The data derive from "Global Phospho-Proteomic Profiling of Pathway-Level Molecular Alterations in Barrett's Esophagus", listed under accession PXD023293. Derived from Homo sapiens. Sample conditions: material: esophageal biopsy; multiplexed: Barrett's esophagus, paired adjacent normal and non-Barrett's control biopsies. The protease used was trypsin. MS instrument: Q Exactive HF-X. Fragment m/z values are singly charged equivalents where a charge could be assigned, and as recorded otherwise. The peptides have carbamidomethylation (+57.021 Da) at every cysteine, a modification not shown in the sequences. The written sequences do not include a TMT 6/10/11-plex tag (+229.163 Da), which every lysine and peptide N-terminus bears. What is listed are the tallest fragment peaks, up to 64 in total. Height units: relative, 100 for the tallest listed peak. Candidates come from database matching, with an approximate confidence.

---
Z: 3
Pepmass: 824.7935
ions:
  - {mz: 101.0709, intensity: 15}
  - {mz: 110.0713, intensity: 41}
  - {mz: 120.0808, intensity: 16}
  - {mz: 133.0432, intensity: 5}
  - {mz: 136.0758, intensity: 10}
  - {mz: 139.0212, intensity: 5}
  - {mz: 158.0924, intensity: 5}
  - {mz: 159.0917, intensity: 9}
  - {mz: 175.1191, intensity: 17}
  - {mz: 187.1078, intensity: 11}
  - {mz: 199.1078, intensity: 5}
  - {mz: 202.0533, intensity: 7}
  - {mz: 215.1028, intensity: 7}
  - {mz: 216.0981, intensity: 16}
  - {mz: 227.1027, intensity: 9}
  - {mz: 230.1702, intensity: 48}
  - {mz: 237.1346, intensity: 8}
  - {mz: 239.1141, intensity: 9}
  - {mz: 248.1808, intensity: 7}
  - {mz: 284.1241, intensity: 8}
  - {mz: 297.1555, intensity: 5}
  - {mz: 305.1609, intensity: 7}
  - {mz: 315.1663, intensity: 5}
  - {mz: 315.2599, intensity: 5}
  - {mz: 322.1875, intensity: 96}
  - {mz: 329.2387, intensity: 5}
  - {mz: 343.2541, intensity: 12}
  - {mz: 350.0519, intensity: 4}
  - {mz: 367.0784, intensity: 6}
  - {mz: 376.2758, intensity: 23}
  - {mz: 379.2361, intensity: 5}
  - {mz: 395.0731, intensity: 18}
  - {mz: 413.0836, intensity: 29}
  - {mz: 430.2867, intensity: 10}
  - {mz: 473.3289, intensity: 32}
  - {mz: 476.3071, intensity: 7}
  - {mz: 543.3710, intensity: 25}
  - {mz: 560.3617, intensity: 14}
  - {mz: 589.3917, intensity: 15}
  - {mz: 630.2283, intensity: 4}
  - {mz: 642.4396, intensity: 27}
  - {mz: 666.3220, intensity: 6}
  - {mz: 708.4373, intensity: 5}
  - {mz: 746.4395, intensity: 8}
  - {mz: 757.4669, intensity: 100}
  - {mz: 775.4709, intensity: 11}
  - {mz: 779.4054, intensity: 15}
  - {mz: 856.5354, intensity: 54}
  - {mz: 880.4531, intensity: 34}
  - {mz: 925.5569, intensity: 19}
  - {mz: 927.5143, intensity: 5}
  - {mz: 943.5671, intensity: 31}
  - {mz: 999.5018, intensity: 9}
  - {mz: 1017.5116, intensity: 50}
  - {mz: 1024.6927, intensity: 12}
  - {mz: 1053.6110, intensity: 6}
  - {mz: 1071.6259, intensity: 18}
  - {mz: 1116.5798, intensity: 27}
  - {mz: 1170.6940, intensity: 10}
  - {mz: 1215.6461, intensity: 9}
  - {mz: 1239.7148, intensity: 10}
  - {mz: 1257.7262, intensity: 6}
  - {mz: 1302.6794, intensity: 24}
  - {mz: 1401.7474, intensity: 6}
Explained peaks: 175.1191 (y1 +R), 322.1875 (y2 +F), 666.3220 (y5 +QTD), 779.4054 (y6 +L), 880.4531 (y7 +T), 1017.5116 (y8 +H), 1116.5798 (y9 +V), 1215.6461 (y10 +V), 1302.6794 (y11 +S), 1401.7474 (y12 +V), 343.2541 (b1 +L), 430.2867 (b2 +S), 543.3710 (b3 +L), 642.4396 (b4 +V), 757.4669 (b5 +D), 856.5354 (b6 +V), 943.5671 (b7 +S), 1071.6259 (b8 +Q), 1170.6940 (b9 +V), 1257.7262 (b10 +S), 158.0924 (y1-17), 305.1609 (y2-17), 999.5018 (y8-18), 925.5569 (b7-18), 1053.6110 (b8-18), 1239.7148 (b10-18), 315.2599 (a1), 187.1078 (int(VS)), 215.1028 (int(VD)), 216.0981 (int(SQ)), 237.1346 (int(VH)), 239.1141 (int(HT)), 297.1555 (int(VSQ-18)), 315.1663 (int(VSQ)), 101.0709 (imm. Q), 110.0713 (imm. H), 120.0808 (imm. F), 230.1702 (tag ion)
Top hit: LSLVDVSQVSVVHTLQTDFR
P(correct): 99%
Next best: nothing close
PTMs: only the fixed ones; Formula: C107[13C]4H183N28[15N]O34; Theoretical neutral mass: 2471.3587 Da; Precursor error: -0.0 ppm; Bonds covered: 17 of 19; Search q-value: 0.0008; Protein match: SPRY domain-containing protein 4 (SPRYD4, Q8WW59); Location: 162-181; Species: Homo sapiens; Precursor neutral mass: 2471.359 Da; Residues whose order the peaks leave open: Q16-D18